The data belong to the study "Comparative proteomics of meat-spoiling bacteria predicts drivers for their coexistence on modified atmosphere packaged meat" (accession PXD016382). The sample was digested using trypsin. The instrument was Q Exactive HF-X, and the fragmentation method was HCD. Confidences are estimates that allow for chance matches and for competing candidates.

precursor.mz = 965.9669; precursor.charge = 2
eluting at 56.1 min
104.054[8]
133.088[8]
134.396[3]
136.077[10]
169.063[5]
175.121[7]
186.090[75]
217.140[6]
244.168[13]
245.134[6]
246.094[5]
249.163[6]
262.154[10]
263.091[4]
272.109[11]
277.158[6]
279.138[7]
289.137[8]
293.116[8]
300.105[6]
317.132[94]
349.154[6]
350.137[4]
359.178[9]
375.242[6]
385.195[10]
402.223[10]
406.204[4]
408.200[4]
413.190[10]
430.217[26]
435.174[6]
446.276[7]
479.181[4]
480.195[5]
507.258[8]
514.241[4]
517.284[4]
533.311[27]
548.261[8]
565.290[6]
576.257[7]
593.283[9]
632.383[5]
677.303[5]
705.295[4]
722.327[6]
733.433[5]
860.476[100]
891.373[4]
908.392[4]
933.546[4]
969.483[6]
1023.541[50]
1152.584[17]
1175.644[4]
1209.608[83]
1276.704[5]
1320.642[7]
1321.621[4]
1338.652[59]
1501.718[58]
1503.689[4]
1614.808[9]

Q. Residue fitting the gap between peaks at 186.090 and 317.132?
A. The difference is 131.042, which corresponds to methionine (M), residue mass 131.040.

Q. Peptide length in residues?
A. The peptide is 17 residues long.

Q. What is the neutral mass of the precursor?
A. It comes to 1929.919 Da, via (m/z − 1.00728) × 2.

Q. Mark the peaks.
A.
104.05  Imm-M
136.08  Imm-Y
169.06  b2-NH3
175.12  y1
186.09  b2
217.14  ML-CO internal
245.13  ML internal
246.09  NM internal
249.16  LY-CO internal
262.15  y2
277.16  LY internal
289.14  a3
293.12  YE internal
300.11  b3-NH3
317.13  b3
350.14  YEG internal
359.18  NML internal
375.24  y3
402.22  a4
406.20  LYE internal
408.20  MLY internal
413.19  b4-NH3
430.22  b4
446.28  y4
479.18  YEGE internal
533.31  y5
565.29  a5
576.26  b5-NH3
593.28  b5
632.38  y6
705.30  b6-NH3
722.33  b6
860.48  y8
891.37  b8-NH3
908.39  b8
1023.54  y9
1152.58  y10
1209.61  y11
1320.64  y12-H2O
1321.62  y12-NH3
1338.65  y12
1501.72  y13
1614.81  y14

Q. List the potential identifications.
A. ANMLYEGEYPMVSALSR
Certainty: confident, 99%

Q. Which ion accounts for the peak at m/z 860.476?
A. m/z 860.476 = y8; the last 8 residues (PMVSALSR), charge 1+.